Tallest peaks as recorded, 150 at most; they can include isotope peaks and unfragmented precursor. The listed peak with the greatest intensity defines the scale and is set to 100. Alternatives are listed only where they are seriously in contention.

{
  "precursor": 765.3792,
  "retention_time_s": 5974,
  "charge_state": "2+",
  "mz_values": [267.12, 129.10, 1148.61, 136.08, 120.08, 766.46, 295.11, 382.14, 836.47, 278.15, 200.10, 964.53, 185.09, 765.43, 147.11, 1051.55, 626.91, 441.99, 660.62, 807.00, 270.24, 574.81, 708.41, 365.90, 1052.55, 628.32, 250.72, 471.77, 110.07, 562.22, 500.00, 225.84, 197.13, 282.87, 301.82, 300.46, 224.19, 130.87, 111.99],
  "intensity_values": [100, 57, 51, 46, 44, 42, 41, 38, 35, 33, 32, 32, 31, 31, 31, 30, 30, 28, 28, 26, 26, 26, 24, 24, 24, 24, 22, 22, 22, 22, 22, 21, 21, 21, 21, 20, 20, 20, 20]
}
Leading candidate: MYSPSQAGAFVLMK (99%)
Mods: none | Precursor mass error: +1.3 ppm | Backbone bonds with an ion: 8 of 13 | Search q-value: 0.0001 | Neutral mass: 1528.744 Da
Ions assigned: immonium F 120.08, y1-H2O 129.10, immonium Y 136.08, y1 147.11, internal-SP 185.09, internal-QA 200.10, a2 267.12, y2 278.15, b2 295.11, b3 382.14, y11^2 574.81, y6 708.41, y8 836.47, y9 964.53, y10 1051.55, y11 1148.61

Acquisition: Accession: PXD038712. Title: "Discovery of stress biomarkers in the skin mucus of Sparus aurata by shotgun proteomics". Origin (species): Sparus aurata. Proteolysis was carried out with trypsin. Run on Q Exactive.